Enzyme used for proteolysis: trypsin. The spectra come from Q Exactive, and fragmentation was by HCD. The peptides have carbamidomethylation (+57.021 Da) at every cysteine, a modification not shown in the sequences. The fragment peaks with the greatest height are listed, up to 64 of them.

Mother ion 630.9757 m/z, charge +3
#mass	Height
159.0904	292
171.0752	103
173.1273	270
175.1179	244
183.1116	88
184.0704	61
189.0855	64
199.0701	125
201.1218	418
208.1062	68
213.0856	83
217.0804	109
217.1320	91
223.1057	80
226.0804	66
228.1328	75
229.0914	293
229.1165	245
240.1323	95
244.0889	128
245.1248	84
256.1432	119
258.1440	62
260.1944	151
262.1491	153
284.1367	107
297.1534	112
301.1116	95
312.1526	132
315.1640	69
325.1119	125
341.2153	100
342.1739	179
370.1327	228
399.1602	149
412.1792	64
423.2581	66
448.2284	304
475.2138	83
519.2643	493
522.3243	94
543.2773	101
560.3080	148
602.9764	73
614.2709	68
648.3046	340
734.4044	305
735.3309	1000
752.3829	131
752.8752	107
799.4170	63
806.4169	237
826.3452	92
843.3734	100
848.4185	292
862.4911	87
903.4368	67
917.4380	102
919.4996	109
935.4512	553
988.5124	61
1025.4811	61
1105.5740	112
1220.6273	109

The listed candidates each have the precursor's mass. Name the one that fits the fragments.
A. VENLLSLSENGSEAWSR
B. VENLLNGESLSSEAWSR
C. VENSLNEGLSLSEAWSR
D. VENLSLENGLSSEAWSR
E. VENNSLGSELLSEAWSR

Chosen: C (VENSLNEGLSLSEAWSR). Totals of matched b and y ions: 7 for A, 8 for B, 11 for C, 9 for D and 8 for E.

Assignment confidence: 99%
Identified fragments:
735.33	y6
935.45	y8
519.26	y4
201.12	a2
648.30	y5
448.23	y3
159.09	imm(W)
848.42	y7
229.12	b2
175.12	y1
262.15	y2
244.09	internal EN
199.07	internal SE-H2O
217.08	internal SE
917.44	y8-H2O
543.28	b5
843.37	b8
301.11	internal NEG
240.13	internal GLS-H2O
826.35	b8-NH3
245.12	y2-NH3
228.13	internal LN
315.16	a3
226.08	internal EN-H2O
189.09	internal SE-CO
412.18	b4-H2O
258.14	internal GLS
1025.48	b10-H2O